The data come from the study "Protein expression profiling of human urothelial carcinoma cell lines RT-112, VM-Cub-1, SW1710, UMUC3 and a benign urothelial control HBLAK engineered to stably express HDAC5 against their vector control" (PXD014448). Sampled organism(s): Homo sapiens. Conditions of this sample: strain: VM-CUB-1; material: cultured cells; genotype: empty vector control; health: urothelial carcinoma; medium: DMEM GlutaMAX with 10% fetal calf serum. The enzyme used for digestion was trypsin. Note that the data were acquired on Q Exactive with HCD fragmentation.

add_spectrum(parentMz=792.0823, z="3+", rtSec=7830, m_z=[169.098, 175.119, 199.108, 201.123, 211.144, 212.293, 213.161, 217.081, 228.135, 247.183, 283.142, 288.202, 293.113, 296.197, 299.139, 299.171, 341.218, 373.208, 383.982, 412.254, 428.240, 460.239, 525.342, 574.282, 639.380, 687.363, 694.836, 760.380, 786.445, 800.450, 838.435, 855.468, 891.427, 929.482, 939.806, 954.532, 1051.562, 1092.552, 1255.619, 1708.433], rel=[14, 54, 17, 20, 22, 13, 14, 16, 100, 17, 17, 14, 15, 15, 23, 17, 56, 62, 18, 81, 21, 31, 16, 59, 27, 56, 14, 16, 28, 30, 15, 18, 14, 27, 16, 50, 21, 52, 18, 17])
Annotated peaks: [(228.135, "b2"), (412.254, "b4"), (373.208, "y3"), (574.282, "y5"), (687.363, "y6"), (341.218, "b3"), (1092.552, "y9"), (954.532, "b9-H2O"), (460.239, "y4"), (800.450, "y7"), (786.445, "b7"), (929.482, "y8"), (639.380, "b6"), (1255.619, "y10"), (855.468, "b8-H2O"), (299.171, "int(ALN)"), (525.342, "b5"), (293.113, "int(YE)")]
Putative IDs: {"[Carbamidomethyl]-LGLALNFSVFYYEILNSPEK": "75%"}
Observed mass: 2373.225 Da